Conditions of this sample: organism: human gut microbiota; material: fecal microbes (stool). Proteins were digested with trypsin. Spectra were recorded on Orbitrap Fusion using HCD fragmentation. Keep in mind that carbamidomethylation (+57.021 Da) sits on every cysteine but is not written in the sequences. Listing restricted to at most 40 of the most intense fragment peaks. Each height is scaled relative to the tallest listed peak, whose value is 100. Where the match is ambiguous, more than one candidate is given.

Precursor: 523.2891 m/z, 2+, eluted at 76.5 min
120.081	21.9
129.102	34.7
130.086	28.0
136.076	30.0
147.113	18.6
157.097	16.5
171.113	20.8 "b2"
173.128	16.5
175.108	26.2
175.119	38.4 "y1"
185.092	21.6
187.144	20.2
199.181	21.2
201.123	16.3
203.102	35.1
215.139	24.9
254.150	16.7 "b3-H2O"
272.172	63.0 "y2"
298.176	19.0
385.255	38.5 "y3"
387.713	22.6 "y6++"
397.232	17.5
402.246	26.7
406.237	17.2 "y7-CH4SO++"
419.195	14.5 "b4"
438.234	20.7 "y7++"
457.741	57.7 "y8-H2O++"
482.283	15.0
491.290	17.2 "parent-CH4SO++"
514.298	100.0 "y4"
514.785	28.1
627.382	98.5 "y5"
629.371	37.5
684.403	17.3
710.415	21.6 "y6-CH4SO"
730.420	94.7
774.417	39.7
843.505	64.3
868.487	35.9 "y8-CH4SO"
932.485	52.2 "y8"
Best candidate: IGTM[Oxidation]IEIPR
Conf.: secure
Molecular formula: C45H80N12O14S | Calculated monoisotopic mass: 1044.5638 Da | Mass error: -0.1 ppm | Intensity explained: 48% | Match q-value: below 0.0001 | Neutral mass: 1044.564 Da